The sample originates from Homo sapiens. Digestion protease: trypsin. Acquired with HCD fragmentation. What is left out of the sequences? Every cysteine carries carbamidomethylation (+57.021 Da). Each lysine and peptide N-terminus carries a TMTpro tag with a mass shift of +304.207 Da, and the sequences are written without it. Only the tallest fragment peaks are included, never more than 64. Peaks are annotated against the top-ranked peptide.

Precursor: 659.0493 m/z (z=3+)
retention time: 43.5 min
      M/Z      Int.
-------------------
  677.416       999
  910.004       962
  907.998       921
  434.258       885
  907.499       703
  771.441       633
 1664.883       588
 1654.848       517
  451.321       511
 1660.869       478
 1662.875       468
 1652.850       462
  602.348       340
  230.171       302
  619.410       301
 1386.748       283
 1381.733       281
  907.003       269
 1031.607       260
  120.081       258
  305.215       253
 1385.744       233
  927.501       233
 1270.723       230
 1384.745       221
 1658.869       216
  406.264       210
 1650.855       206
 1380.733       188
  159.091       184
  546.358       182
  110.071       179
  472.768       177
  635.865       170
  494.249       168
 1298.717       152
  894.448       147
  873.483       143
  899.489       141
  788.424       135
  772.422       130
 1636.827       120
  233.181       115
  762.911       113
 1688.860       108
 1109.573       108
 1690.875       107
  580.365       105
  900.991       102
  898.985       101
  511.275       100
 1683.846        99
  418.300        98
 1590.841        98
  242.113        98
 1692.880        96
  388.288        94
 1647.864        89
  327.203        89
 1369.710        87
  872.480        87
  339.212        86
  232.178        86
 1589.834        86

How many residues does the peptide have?
Peptide length = 12 residues.

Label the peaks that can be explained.
159.09 Imm-W, 242.11 PSG internal, 305.22 intact tag, 339.21 y3^2+, 406.26 a1, 434.26 b1, 451.32 y1, 472.77 b5^2+, 511.28 PAWR internal, 580.37 y2, 602.35 b3, 677.42 y3, 762.91 b11^2+, 771.44 y11^2+, 788.42 b4, 927.50 b5-17, 1031.61 y7, 1270.72 a9, 1298.72 b9

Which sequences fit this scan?
EPAWRPSGIPEK
How sure: confident

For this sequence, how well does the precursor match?
The calculated m/z is 659.0467, so the error is +3.9 ppm.